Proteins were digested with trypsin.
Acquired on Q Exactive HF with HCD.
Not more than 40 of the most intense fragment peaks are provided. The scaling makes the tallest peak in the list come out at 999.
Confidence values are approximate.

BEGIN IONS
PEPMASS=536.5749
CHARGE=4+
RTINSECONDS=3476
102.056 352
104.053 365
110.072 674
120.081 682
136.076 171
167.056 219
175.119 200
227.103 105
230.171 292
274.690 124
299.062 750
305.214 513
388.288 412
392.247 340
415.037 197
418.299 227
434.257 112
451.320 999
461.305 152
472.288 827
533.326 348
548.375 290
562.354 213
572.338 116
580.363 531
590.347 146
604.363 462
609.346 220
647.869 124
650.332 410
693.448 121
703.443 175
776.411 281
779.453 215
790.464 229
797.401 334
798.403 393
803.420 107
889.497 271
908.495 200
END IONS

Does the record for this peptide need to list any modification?
Yes, a TMTpro tag on the N-terminus, a TMTpro tag on K7 and a TMTpro tag on K11.

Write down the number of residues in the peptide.
It contains 11 residues.

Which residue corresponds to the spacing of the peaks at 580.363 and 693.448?
gap=113.085; residue=leucine or isoleucine (L/I); residue mass=113.084

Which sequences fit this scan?
[TMTpro]-SPTEGLK[TMTpro]ELEK[TMTpro]
Posterior probability: 0.99

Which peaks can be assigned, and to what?
| m/z | ion |
|---|---|
| 451.320 | y1 |
| 580.363 | y2 |
| 305.214 | tag ion |
| 102.056 | immonium E |
| 392.247 | b1 |
| 776.411 | b5 |
| 889.497 | b6 |
| 562.354 | a3 |
| 461.305 | a2 |
| 590.347 | b3 |
| 693.448 | y3 |
| 572.338 | b3-H2O |

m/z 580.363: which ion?
Peak at m/z 580.363, assigned y2: the last 2 residues (EK), charge 1+.

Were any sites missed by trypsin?
1 missed, following K7.